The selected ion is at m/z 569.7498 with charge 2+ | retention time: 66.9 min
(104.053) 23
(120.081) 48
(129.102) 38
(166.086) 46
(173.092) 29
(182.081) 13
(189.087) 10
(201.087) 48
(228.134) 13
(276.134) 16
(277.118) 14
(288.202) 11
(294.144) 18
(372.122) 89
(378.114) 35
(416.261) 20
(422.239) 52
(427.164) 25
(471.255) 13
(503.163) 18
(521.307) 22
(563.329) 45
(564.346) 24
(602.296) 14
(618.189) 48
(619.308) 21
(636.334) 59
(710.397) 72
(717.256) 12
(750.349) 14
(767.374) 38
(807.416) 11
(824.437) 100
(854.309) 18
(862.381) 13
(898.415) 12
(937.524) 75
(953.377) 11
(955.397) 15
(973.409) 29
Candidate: [Gln->pyro-Glu]-QEMMDVKQF (0.99)
Modifications: cyclisation to pyroglutamate on the N-terminus
Calculated monoisotopic mass: 1137.4835 Da
Error: +1.4 ppm
Matched intensity: 52%
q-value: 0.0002
Species: Homo sapiens
Marked peaks:
| m/z | ion |
|---|---|
| 104.053 | immonium M |
| 120.081 | immonium F |
| 166.086 | y1+ |
| 276.134 | y2-H2O+ |
| 277.118 | y2-NH3+ |
| 294.144 | y2+ |
| 372.122 | b3+ |
| 378.114 | internal-MMD |
| 422.239 | y3+ |
| 471.255 | internal-DVKQ |
| 503.163 | b4+ |
| 521.307 | y4+ |
| 618.189 | b5+ |
| 619.308 | y5-NH3+ |
| 636.334 | y5+ |
| 717.256 | b6+ |
| 750.349 | y6-NH3+ |
| 767.374 | y6+ |
| 898.415 | y7+ |
| 955.397 | b8-H2O+ |
| 973.409 | b8+ |
Apparently also in the isolation window: AELNFFQRI/2 at m/z 569.31, with b2+ 201.087, y2+ 288.202, y3+ 416.261, y4+ 563.329, y5+ 710.397, y6+ 824.437, y7+ 937.524

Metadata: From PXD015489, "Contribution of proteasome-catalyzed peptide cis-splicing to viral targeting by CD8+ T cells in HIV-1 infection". Source organism: Homo sapiens. Cells lysed, HLA-I complexes immunoprecipitated with W6/32, peptides acid-eluted, RP-HPLC fractionated (odd/even pools without beta2-microglobulin), label-free LC-MS/MS on Orbitrap Fusion Lumos with de novo sequencing. Recorded for this sample: strain: C8166; material: T cell line cells; treatment: uninfected; extract: HLA class I-bound peptides (W6/32 immunoprecipitation). A protease was not used on the sample before the peptides were measured. Acquisition instrument: Orbitrap Fusion Lumos.